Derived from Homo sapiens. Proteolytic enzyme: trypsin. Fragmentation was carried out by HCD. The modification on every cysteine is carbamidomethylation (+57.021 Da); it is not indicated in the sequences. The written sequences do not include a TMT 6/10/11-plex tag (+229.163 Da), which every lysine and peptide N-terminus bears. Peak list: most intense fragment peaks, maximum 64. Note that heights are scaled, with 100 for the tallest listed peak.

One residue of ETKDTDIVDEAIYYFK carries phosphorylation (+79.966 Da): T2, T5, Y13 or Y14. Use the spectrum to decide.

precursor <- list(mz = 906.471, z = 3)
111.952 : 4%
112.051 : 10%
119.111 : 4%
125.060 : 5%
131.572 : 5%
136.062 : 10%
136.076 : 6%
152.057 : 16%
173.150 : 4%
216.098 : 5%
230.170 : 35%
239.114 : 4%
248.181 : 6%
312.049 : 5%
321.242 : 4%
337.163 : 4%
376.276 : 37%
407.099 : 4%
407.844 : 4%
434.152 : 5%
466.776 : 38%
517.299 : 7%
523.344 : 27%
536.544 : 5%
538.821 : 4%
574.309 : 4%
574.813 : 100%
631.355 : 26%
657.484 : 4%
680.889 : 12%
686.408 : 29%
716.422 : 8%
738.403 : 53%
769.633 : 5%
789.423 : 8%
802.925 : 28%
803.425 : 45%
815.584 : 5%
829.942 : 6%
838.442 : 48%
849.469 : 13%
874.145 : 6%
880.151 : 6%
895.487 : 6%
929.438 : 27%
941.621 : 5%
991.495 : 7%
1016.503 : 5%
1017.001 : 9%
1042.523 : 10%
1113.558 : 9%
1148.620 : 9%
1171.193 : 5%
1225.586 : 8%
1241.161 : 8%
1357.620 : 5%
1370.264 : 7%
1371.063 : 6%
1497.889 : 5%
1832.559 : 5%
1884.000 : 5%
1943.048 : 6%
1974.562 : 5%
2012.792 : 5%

The modification must be on Y13, not on Y14, to fit y3 at 686.408 and b13(2+) at 1016.503. Evidence: b6(2+) at 574.813, b9(2+) at 738.403 and b11(2+) at 838.442. Fits Y13. Does not fit T5. A fit to b6(2+) at 574.813, b9(2+) at 738.403 and b11(2+) at 838.442 is obtained with Y13 and not with T2. The modification sits at Y13, so the peptide is ETKDTDIVDEAIY(ph)YFK.

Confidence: near certain
Assignments: 136.076: Y immonium; 230.170: cleaved tag; 376.276: y1; 407.099: int(Y(ph)Y); 466.776: b4(2+); 517.299: b5(2+); 523.344: y2; 574.813: b6(2+); 631.355: b7(2+); 680.889: b8(2+); 686.408: y3; 738.403: b9(2+); 802.925: b10(2+); 803.425: b10(2+) 13C; 838.442: b11(2+); 929.438: y4; 1016.503: b13(2+); 1017.001: b13(2+) 13C; 1042.523: y5; 1113.558: y6; 1148.620: b6; 1357.620: y8